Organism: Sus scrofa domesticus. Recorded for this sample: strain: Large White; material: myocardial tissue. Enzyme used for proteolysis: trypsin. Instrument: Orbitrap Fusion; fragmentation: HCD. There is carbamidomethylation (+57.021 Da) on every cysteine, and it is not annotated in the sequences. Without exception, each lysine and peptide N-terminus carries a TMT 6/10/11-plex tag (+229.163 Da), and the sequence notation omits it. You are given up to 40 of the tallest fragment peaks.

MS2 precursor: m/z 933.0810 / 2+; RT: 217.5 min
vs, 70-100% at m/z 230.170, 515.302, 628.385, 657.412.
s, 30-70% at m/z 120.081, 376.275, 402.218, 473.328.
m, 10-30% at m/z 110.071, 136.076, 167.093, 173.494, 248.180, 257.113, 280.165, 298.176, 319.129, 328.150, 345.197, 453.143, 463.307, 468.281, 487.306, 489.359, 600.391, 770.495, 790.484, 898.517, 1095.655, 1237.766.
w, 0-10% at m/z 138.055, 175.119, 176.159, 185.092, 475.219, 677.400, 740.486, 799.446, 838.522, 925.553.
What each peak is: 376.275 y1 +K, 473.328 y2 +P, 657.412 y4 +PS, 770.495 y5 +L, 1237.766 y10, 402.218 b2 +GD, 515.302 b3 +L, 628.385 b4 +I, 838.522 b6 +PL, 925.553 b7 +S, 1095.655 b9 +VA, 487.306 a3, 600.391 a4, 185.092 int. PS, 280.165 int. PLS-H2O, 298.176 int. PLS, 468.281 int. PLSVA, 230.170 whole tag
ID: GDLIPLSVALPSPK, almost certain, 99%
Elemental formula: C81[13C]8H151N17[15N]2O23; Calculated monoisotopic mass: 1864.1439 Da; Error: +1.9 ppm; Intensity explained: 68%; Bond coverage: 9 of 13